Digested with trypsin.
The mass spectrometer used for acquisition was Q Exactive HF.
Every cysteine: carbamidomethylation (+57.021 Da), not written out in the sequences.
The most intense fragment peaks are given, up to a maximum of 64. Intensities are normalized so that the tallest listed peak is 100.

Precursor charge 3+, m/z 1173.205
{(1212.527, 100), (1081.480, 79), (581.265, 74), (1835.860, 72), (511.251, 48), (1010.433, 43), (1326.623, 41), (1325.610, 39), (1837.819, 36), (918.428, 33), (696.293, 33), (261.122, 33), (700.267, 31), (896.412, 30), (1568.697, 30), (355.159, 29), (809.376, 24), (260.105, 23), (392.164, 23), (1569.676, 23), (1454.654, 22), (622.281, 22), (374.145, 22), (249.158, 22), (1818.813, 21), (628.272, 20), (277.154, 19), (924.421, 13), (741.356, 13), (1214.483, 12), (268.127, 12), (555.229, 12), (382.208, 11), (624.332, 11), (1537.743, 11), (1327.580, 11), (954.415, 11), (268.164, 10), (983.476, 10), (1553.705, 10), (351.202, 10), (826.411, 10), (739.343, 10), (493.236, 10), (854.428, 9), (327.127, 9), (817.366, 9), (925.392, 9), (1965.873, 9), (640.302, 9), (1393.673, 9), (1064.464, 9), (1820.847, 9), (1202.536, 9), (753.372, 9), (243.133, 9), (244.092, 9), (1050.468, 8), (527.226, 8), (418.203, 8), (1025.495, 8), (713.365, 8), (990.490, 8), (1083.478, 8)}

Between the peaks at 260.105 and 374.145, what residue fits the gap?
The difference is 114.040, which corresponds to asparagine (N), residue mass 114.043.

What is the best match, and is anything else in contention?
VCNPDNPQECLLLEPGLNEIMANSLDYNER
Chance of being right: 99%
Also possible: nothing close

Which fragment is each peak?
internal-LE	243.133
internal-NE	244.092
b2	260.105
internal-PGL	268.164
internal-NPD	327.127
internal-PQE	355.159
b3	374.145
internal-PGLN	382.208
y3	418.203
internal-PGLNE	511.251
y4	581.265
internal-PGLNEI	624.332
internal-PQECL	628.272
y5	696.293
b6	700.267
internal-PQECLL	741.356
y6	809.376
y7	896.412
y16^2	918.428
y9-17	1064.464
y9	1081.480
y10	1212.527
y11	1325.610
y11 13C	1326.623
y12	1454.654
b13	1553.705
y13	1568.697
b16-18	1818.813
y16	1835.860

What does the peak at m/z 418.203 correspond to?
m/z 418.203 is labelled y3, which refers to the last 3 residues (NER), charge 1+.

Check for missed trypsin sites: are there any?
Missed sites: 0.

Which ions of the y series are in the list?
y3, y4, y5, y6, y7, y9, y10, y11, y12, y13 and y16.

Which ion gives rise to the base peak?
You are looking at y10 at m/z 1212.527, which corresponds to the last 10 residues (MANSLDYNER), charge 1+.